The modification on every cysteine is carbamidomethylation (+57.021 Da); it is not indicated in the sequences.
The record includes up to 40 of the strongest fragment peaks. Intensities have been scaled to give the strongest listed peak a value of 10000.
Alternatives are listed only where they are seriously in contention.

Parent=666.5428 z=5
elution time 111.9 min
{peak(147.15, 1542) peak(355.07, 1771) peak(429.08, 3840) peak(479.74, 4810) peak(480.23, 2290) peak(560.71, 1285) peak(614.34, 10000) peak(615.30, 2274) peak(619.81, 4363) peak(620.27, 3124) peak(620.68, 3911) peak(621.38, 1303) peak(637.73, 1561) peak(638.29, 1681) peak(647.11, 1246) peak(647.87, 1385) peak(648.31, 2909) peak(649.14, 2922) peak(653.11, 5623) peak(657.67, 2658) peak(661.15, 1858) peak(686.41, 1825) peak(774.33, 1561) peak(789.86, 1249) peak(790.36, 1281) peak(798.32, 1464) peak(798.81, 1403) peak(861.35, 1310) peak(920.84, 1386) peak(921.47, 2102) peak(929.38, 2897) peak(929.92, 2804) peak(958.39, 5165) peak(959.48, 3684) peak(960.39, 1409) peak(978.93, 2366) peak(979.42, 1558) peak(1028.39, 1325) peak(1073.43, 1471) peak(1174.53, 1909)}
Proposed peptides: {"QHHSSAHNKDIALGVFDVVVTDPSCPASVLK": "probable"}
Modified residues: only the fixed ones
Elemental formula: C145H230N42O46S
Precursor mass error: +3.2 ppm
Intensity explained: 53%
Precursor neutral mass: 3327.678 Da
Fragment matches: 147.15 is y1, 614.34 is y6, 774.33 is y7, 861.35 is y8, 958.39 is y9, 479.74 is y9^2, 1073.43 is y10, 1174.53 is y11, 648.31 is b6, 798.32 is b15^2, 929.38 is b17^2, 978.93 is b18^2, 653.11 is b18^3, 620.27 is b17^3 or a6, 789.86 is b15-17^2 or b15-18^2, 615.30 is y6+i, 959.48 is y9+i

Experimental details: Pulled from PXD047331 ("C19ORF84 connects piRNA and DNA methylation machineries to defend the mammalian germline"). Organism(s): Mus musculus. Proteolysis was carried out with trypsin. The fragmentation method was HCD, and the measurements were made on Orbitrap Fusion Lumos. MS2 resolution: low (0.5 m/z tolerance).